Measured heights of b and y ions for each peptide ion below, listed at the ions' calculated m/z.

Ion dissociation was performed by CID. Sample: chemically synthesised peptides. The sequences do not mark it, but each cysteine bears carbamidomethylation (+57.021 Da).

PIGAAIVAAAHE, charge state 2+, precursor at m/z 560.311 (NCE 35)
* 211.144 = 11.00% b2+
* 268.166 = 10.00% b3+
* 285.119 = 10.00% y2+
* 339.203 = 13.00% b4+
* 356.156 = 6.00% y3+
* 410.240 = 18.99% b5+
* 426.732 = 1.00% y9++
* 427.194 = 16.00% y4+
* 486.785 = 29.00% b11++
* 498.231 = 23.00% y5+
* 511.785 = 2.00% y11++
* 523.324 = 27.00% b6+
* 597.299 = 39.99% y6+
* 622.392 = 13.00% b7+
* 693.429 = 12.00% b8+
* 710.383 = 34.01% y7+
* 764.466 = 6.00% b9+
* 781.420 = 34.01% y8+
* 835.504 = 8.00% b10+
* 852.457 = 6.00% y9+
* 909.479 = 100.00% y10+
* 972.562 = 1.00% b11+
* 1022.563 = 6.00% y11+

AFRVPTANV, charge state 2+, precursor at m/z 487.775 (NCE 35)
* 219.113 = 3.23% b2+
* 232.129 = 23.66% y2+
* 286.171 = 4.30% b5++
* 303.166 = 5.38% y3+
* 372.214 = 4.30% b7++
* 375.214 = 18.27% b3+
* 404.214 = 2.15% y4+
* 429.235 = 100.00% b8++
* 452.256 = 4.30% y8++
* 474.282 = 46.24% b4+
* 501.267 = 35.47% y5+
* 571.335 = 3.23% b5+
* 600.335 = 15.05% y6+
* 672.383 = 17.20% b6+
* 743.420 = 51.61% b7+
* 756.436 = 9.68% y7+
* 857.463 = 13.98% b8+

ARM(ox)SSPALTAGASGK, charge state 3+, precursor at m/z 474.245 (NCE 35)
* 275.126 = 6.38% b5++
* 291.166 = 4.25% y3+
* 296.158 = 14.89% y7++
* 323.652 = 6.38% b6++
* 352.701 = 17.02% y8++
* 359.171 = 23.40% b7++
* 362.203 = 6.38% y4+
* 415.713 = 87.26% b8++
* 419.225 = 100.00% y5+
* 436.745 = 23.40% y10++
* 462.213 = 25.54% b4+
* 466.237 = 46.80% b9++
* 490.262 = 48.93% y6+
* 501.755 = 51.07% b10++
* 530.266 = 10.64% b11++
* 549.245 = 17.02% b5+
* 565.785 = 8.51% b12++
* 591.310 = 51.07% y7+
* 609.301 = 8.51% b13++
* 646.298 = 2.13% b6+
* 704.394 = 10.64% y8+
* 717.335 = 12.77% b7+
* 830.419 = 8.51% b8+
* 872.484 = 4.25% y10+

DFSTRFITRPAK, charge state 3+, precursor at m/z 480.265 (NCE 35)
* 147.113 = 1.00% y1+
* 218.150 = 2.00% y2+
* 236.156 = 5.00% y4++
* 263.103 = 7.00% b2+
* 315.203 = 1.00% y3+
* 416.756 = 1.00% y7++
* 434.222 = 2.00% b7++
* 471.304 = 8.00% y4+
* 494.806 = 2.00% y8++
* 545.330 = 9.00% y9++
* 562.796 = 4.00% b9++
* 572.352 = 12.00% y5+
* 588.846 = 100.00% y10++
* 607.283 = 2.00% b5+
* 646.841 = 10.00% b11++
* 662.380 = 3.00% y11++
* 685.436 = 2.00% y6+
* 754.352 = 3.00% b6+
* 832.504 = 1.00% y7+

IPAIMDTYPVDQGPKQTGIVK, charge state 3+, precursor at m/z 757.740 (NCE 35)
* 282.181 = 10.67% b3+
* 395.265 = 5.33% b4+
* 517.334 = 1.33% y5+
* 526.306 = 4.00% b5+
* 528.314 = 16.00% y10++
* 585.828 = 1.33% y11++
* 635.362 = 1.33% y12++
* 641.333 = 6.67% b6+
* 645.393 = 2.67% y6+
* 683.888 = 32.00% y13++
* 742.380 = 2.67% b7+
* 765.420 = 10.67% y14++
* 815.944 = 29.33% y15++
* 870.541 = 1.33% y8+
* 873.457 = 46.68% y16++
* 877.943 = 5.33% b16++
* 905.444 = 6.67% b8+
* 927.562 = 4.00% y9+
* 928.467 = 2.67% b17++
* 938.977 = 100.00% y17++
* 995.519 = 36.00% y18++
* 1031.038 = 42.68% y19++
* 1055.621 = 5.33% y10+
* 1079.564 = 9.33% y20++
* 1170.648 = 1.33% y11+
* 1216.592 = 6.67% b11+
* 1366.769 = 2.67% y13+

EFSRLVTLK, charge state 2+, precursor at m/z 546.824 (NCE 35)
* 260.197 = 16.17% y2+
* 277.118 = 2.94% b2+
* 317.171 = 2.94% b5++
* 361.245 = 38.23% y3+
* 364.150 = 2.94% b3+
* 365.253 = 4.41% y6++
* 366.706 = 1.47% b6++
* 408.769 = 20.59% y7++
* 417.229 = 2.94% b7++
* 460.313 = 16.17% y4+
* 473.771 = 10.30% b8++
* 482.303 = 67.63% y8++
* 520.251 = 17.65% b4+
* 573.397 = 8.83% y5+
* 633.336 = 8.83% b5+
* 729.498 = 4.41% y6+
* 732.404 = 55.86% b6+
* 816.530 = 27.93% y7+
* 833.452 = 45.58% b7+
* 946.536 = 100.00% b8+
* 963.599 = 1.47% y8+

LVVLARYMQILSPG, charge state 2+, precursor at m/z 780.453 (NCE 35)
* 260.124 = 21.00% y3+
* 373.208 = 4.00% y4+
* 425.312 = 1.00% b4+
* 486.292 = 5.00% y5+
* 496.349 = 1.00% b5+
* 532.781 = 1.00% y9++
* 537.810 = 5.00% b9++
* 568.300 = 3.00% y10++
* 594.352 = 29.00% b10++
* 614.351 = 9.00% y6+
* 624.842 = 6.00% y11++
* 650.894 = 28.00% b11++
* 652.450 = 5.00% b6+
* 674.376 = 2.00% y12++
* 694.410 = 66.99% b12++
* 723.911 = 7.00% y13++
* 742.937 = 27.00% b13++
* 745.391 = 7.00% y7+
* 815.514 = 1.00% b7+
* 908.455 = 2.00% y8+
* 946.554 = 14.00% b8+
* 1064.556 = 1.00% y9+
* 1074.613 = 18.99% b9+
* 1135.593 = 2.00% y10+
* 1187.697 = 27.00% b10+
* 1300.781 = 85.01% b11+
* 1387.813 = 100.00% b12+